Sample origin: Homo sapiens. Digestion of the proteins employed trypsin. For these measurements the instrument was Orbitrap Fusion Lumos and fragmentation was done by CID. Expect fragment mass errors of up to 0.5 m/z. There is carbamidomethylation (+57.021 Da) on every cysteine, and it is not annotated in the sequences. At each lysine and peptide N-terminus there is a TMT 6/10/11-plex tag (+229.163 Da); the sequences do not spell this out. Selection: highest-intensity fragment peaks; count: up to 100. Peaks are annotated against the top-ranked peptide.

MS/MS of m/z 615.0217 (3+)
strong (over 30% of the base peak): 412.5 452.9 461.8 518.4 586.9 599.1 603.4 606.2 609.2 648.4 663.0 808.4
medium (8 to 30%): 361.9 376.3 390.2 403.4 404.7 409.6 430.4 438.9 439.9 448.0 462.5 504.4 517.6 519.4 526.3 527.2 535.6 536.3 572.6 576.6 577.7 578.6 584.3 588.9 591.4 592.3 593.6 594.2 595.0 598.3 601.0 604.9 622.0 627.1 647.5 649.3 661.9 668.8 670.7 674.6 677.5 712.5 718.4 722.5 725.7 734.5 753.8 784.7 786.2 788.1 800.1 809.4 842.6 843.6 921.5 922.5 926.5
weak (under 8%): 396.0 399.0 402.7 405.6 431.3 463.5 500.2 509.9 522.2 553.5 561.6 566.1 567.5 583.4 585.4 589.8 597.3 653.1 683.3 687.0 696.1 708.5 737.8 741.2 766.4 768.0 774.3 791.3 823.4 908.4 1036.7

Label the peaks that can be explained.
mz,ion
376.3,y1 +K
504.4,y2 +Q
591.4,y3 +S
648.4,y4 +G
808.4,y5 +C
921.5,y6 +L
722.5,b4
361.9,b4++
823.4,b5 +T
412.5,b5++
518.4,b7++ +VL
598.3,b8++ +C
627.1,b9++ +G
734.5,b11++ +SQ
791.3,y5-NH3
609.2,parent-H2O+++
649.3,y4 isotope
809.4,y5 isotope

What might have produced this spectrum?
ILEHTVLCGSQK
P(correct): 0.99
Also possible: none in contention

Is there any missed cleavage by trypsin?
There are none.